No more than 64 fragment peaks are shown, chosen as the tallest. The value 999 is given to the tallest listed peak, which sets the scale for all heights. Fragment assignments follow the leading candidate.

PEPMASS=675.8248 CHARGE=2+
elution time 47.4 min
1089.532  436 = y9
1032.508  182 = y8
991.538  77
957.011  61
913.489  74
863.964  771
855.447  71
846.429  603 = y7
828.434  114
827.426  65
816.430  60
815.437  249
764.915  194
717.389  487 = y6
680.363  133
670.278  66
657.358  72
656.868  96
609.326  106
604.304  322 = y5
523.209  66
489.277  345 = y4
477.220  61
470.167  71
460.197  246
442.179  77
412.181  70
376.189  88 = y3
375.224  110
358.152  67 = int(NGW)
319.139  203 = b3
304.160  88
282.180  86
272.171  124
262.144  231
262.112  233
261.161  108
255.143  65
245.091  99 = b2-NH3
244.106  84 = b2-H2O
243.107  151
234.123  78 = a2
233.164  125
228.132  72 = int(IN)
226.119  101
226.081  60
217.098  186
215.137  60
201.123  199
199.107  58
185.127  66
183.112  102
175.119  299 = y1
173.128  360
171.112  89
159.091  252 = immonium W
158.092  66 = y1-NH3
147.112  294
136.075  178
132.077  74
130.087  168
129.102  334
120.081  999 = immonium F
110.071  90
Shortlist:
1. FNGWELDINSR (confident)
Modified residues: none | Molecular formula: C60H87N17O19 | Mass error: -1.0 ppm | Intensity explained: 42% | Backbone bonds with an ion: 8 of 10 | Order taken from the database: F1-N2, N9-S10

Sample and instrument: The protease here was trypsin. Measured on Q Exactive HF.